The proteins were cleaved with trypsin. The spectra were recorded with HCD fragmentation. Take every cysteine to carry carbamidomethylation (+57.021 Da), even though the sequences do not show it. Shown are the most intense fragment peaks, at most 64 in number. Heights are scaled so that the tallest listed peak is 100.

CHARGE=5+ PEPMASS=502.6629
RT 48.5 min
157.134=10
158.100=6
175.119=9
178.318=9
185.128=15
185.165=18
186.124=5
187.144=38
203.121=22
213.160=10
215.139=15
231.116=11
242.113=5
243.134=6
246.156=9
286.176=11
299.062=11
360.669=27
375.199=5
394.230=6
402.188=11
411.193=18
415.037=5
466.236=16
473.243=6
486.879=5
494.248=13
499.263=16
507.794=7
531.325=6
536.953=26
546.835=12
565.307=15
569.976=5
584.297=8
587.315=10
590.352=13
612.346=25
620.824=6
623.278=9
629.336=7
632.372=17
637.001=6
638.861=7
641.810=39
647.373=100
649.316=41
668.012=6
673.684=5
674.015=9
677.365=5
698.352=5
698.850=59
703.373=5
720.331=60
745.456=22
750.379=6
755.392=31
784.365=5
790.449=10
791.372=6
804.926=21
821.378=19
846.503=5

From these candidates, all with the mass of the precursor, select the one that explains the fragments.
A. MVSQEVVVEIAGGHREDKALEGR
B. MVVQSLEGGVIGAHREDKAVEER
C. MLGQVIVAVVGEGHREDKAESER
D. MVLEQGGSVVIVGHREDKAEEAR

D.

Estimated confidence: 0.99
Fragment ions: 698.850 [y12^2], 649.316 [y11^2], 755.392 [y13^2], 536.953 [y14^3], 203.121 [a2], 804.926 [y14^2], 466.236 [y12^3], 286.176 [internal SVV], 231.116 [b2], 175.119 [y1], 246.156 [y2], 473.243 [b4], 637.001 [y18^3], 569.976 [y15^3], 703.373 [y6], 375.199 [y3], 784.365 [b8-18]